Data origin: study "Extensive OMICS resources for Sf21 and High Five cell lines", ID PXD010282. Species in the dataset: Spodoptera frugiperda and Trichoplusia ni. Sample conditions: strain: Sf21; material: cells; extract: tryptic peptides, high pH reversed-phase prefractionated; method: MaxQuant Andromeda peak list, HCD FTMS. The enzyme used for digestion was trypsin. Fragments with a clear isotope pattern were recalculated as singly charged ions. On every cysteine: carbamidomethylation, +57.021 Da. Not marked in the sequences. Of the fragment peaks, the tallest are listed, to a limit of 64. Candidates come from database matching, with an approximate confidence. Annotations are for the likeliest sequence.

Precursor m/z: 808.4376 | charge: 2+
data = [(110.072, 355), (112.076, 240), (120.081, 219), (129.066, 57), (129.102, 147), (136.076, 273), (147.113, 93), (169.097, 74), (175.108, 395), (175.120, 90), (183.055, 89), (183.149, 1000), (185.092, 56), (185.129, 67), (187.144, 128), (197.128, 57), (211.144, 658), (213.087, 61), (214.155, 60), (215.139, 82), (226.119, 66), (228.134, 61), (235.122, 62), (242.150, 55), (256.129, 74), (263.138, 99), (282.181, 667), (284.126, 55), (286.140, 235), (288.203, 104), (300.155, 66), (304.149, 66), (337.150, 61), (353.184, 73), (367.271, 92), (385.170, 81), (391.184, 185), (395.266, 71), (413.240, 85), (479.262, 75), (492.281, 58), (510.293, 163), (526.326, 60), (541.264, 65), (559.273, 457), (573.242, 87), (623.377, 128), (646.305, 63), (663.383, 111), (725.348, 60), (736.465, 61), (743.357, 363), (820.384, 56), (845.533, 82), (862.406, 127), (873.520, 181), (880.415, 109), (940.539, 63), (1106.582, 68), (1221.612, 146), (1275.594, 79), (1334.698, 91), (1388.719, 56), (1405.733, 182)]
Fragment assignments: no assignments
ID: no peptide assigned